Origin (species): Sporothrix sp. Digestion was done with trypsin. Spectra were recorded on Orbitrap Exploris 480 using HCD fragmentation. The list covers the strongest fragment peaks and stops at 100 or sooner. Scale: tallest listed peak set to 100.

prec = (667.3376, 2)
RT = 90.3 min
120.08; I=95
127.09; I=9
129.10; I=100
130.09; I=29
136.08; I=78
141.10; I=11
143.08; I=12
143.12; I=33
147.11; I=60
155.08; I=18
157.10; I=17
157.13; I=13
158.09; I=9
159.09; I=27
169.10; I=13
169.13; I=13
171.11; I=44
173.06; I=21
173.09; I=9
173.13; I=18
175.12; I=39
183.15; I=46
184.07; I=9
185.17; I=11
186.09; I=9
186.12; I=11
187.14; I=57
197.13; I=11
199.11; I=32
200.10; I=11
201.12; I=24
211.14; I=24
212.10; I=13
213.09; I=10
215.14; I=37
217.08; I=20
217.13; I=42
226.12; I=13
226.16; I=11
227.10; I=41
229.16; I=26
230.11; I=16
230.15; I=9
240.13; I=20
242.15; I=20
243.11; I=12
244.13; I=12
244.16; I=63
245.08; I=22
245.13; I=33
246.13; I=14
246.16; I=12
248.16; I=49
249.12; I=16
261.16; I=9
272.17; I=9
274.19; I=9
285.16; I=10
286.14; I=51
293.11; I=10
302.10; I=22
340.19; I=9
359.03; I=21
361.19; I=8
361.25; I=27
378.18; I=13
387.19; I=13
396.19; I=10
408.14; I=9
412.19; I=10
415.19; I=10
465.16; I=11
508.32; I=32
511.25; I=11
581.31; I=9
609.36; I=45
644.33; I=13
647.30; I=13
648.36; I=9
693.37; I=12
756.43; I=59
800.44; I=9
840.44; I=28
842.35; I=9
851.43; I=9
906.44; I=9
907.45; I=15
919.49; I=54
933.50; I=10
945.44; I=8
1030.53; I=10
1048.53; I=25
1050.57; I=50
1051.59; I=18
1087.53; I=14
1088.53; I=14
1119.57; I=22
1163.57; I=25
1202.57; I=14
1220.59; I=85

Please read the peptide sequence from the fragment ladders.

With a charge of 2+, the precursor at m/z 667.3376 amounts to 1332.661 Da as a neutral molecule.

y ladder, starting at 19.018 for water plus a proton, read from the C-terminus:
y1 147.11: +128.09 = K
y2 248.16: +101.05 = T
y3 361.25: +113.09 = L/I
y4 508.32: +147.07 = F
y5 609.36: +101.04 = T
y6 756.43: +147.07 = F
y7 919.49: +163.06 = Y
y8 1048.53: +129.04 = E
y9 1163.57: +115.04 = D
y10 1220.59: +57.02 = G
Beyond the last y ion, up to the whole peptide (MH+): 113.08 = L/I

b ladder as read from the N-terminus, with a proton (1.007) as the base:
b2 171.11: +170.10 = perhaps A + V, or G + L/I (order unknown)
b3 286.14: +115.03 = D
b4 415.19: +129.05 = E

For the matched peptide, IGDEYFTFLTK, the calculated mass is 1332.660 Da. These steps cannot tell L from I.

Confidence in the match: near certain
Fragment ions:
120.08	imm. F
129.10	y1-H2O
130.09	y1-NH3
136.08	imm. Y
143.12	a2
147.11	y1
171.11	b2
230.15	y2-H2O
248.16	y2
286.14	b3
302.10	internal GDE
361.25	y3
378.18	internal FTF-H2O
387.19	a4
396.19	internal FTF
408.14	internal DEY
412.19	internal YFT
415.19	b4
465.16	internal GDEY
508.32	y4
609.36	y5
756.43	y6
919.49	y7
1030.53	y8-H2O
1048.53	y8
1163.57	y9
1202.57	y10-H2O
1220.59	y10